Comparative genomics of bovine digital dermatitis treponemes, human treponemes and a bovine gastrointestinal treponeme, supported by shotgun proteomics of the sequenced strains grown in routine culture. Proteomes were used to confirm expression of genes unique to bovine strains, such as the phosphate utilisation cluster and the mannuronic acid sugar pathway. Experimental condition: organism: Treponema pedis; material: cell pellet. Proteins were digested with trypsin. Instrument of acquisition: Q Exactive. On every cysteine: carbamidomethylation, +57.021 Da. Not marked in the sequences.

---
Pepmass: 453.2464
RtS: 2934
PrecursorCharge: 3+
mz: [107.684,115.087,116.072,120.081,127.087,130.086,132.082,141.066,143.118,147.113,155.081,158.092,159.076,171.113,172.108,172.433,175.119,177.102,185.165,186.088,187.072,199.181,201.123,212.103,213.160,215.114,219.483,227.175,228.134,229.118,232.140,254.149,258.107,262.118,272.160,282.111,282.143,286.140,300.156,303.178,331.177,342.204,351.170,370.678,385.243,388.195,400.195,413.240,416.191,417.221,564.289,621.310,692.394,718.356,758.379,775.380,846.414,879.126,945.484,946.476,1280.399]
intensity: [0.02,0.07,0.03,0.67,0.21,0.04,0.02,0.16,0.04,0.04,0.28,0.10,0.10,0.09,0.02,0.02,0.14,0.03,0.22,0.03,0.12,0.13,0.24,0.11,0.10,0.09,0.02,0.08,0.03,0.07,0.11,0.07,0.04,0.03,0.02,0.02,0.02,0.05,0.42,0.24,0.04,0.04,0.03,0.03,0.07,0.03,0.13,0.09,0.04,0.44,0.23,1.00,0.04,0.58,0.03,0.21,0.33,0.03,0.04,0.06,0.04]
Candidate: ADLLVAGPGFNAGR (prob. 99%)
Modifications: none; Molecular formula: C60H96N18O18; Monoisotopic mass: 1356.7150 Da; Bond coverage: 12 of 13; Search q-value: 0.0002; Precursor neutral mass: 1356.717 Da; Residues whose order the peaks leave open: A1-D2
Peaks accounted for: immonium F 120.081, int. GP-28 127.087, int. VA-28 143.118, int. GP 155.081, y1-17 158.092, a2 159.076, int. VA 171.113, y1 175.119, int. LV-28 185.165, int. NA 186.088, b2 187.072, int. LL-28 199.181, int. DL-28 201.123, int. GPG 212.103, int. LV 213.160, y2-17 215.114, int. LL 227.175, int. VAG 228.134, int. DL 229.118, y2 232.140, int. FN 262.118, a3 272.160, b3-18 282.143, b3 300.156, y3 303.178, int. DLL 342.204, y7-17^2 351.170, a4 385.243, y8^2 388.195, y4-17 400.195, b4 413.240, int. PGFN 416.191, y4 417.221, y5 564.289, y6 621.310, y7 718.356, y8 775.380, y9 846.414, y10 945.484